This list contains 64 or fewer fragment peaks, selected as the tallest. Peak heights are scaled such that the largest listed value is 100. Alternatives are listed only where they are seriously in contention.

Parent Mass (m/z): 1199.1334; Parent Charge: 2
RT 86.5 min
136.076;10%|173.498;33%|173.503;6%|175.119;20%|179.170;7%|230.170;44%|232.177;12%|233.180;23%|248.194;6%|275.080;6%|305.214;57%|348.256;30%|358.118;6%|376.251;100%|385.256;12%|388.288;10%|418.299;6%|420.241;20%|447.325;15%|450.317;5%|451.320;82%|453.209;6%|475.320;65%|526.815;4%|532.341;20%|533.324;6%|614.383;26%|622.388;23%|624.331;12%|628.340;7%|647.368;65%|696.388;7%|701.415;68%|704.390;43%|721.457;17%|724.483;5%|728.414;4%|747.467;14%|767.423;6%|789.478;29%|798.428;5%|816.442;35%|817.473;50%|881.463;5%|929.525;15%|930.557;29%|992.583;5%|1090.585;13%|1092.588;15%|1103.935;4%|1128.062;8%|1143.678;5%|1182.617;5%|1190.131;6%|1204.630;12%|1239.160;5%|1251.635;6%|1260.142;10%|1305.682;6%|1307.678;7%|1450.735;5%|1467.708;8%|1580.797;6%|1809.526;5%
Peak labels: 136.076 = Y immonium, 275.080 = int(C(cam)N), 305.214 = tag ion, 348.256 = a1, 376.251 = b1, 447.325 = a2, 451.320 = y1, 475.320 = b2, 532.341 = b3, 614.383 = y2, 647.368 = b4, 701.415 = y3, 704.390 = b5, 789.478 = a6, 798.428 = y4-18, 816.442 = y4, 817.473 = b6, 929.525 = y5, 930.557 = b7, 1090.585 = b8, 1092.588 = y6, 1190.131 = p-18^2+, 1204.630 = b9, 1305.682 = b10, 1307.678 = y8, 1450.735 = b11-18, 1467.708 = y9, 1580.797 = y10
Sequence: (tmtpro)-AVGDGILC(cam)NTYIDSYK(tmtpro) (99%)
Elemental formula: C94[13C]14H171N21[15N]4O33S; Theoretical neutral mass: 2396.2543 Da; Precursor error: -0.9 ppm; Share of listed intensity explained: 69%; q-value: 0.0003; Protein's organism: Rattus norvegicus; Measured neutral mass: 2396.252 Da; Order taken from the database: none

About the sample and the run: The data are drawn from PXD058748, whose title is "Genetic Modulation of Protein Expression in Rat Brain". Source organism: Rattus norvegicus. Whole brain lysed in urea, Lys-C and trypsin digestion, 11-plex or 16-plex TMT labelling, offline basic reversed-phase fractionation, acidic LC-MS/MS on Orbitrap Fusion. The sample: material: whole brain. The peptides result from digestion with trypsin. Peptides were fragmented with HCD and the spectra were recorded on Orbitrap Fusion.